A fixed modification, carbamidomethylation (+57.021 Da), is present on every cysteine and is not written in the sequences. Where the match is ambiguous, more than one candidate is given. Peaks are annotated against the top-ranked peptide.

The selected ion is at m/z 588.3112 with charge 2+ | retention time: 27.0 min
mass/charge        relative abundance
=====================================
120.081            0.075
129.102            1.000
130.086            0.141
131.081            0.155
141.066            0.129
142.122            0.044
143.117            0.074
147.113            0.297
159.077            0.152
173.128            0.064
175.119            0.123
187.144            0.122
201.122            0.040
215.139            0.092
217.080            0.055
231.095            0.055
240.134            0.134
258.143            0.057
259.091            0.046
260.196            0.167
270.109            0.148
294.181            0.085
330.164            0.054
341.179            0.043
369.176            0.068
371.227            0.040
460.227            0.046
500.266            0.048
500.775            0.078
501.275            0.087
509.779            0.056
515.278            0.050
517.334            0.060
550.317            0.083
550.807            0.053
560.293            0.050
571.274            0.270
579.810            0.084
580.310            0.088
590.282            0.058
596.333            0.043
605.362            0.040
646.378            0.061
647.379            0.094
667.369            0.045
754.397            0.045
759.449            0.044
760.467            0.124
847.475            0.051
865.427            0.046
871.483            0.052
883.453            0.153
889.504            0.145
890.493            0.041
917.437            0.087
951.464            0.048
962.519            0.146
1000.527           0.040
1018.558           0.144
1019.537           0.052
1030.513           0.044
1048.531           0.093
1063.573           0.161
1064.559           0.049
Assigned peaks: {"147.113": "y1", "260.196": "y2", "517.334": "y4", "646.378": "y5", "159.077": "b2", "129.102": "y1-H2O", "130.086": "y1-NH3", "371.227": "y3-H2O", "871.483": "y7-NH3", "1000.527": "y8-NH3", "141.066": "b2-H2O", "270.109": "b3-H2O", "131.081": "a2"}
Peptide matches:
1. GTEELEKELK: confident
Mods: none | Intensity explained: 38% | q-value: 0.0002 | Neutral mass: 1174.608 Da | Order taken from the database: G1-T2, E3-L5, K7-E8

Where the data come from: Sample details: organism: Metallosphaera javensis; material: whole cells; treatment: none (host monoculture). Cleaved with trypsin. Fragmentation was carried out by HCD, with Orbitrap Exploris 480 as the instrument.